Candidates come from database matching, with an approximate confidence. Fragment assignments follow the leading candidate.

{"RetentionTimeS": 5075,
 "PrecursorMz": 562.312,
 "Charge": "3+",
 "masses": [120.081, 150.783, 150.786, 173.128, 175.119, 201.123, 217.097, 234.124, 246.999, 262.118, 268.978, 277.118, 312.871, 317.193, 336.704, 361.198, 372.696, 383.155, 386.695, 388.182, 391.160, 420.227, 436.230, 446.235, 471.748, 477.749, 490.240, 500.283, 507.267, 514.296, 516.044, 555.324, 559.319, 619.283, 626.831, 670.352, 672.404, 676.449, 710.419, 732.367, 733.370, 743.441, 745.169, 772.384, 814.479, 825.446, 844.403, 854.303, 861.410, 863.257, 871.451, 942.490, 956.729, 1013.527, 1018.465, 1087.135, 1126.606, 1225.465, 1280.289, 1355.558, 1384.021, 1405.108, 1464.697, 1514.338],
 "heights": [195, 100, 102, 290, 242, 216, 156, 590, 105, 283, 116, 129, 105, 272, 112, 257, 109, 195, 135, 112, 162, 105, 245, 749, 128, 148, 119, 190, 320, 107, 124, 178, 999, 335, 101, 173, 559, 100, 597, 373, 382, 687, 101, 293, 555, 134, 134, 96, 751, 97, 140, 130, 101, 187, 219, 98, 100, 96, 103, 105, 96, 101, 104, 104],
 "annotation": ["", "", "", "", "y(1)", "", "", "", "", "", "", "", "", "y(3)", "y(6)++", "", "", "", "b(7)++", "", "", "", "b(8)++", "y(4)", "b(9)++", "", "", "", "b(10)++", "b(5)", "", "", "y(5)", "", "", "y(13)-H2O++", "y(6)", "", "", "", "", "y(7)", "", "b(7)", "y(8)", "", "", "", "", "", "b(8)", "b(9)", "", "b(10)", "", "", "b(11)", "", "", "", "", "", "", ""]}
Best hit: KKADAEEVAALIEAAR, 99%
Modified residues: none | Molecular formula: C72H125N21O25 | Monoisotopic mass: 1683.9155 Da | Intensity explained: 42% | Bond coverage: 9 of 15 | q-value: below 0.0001 | From protein: valine--tRNA ligase (CHLRE_12g537100v5, A0A2K3D577) | Location: 296-311 | Taxon: Chlamydomonas reinhardtii

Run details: Source organism: Chlamydomonas reinhardtii. The digest was prepared with trypsin. Which instrument? Orbitrap Fusion.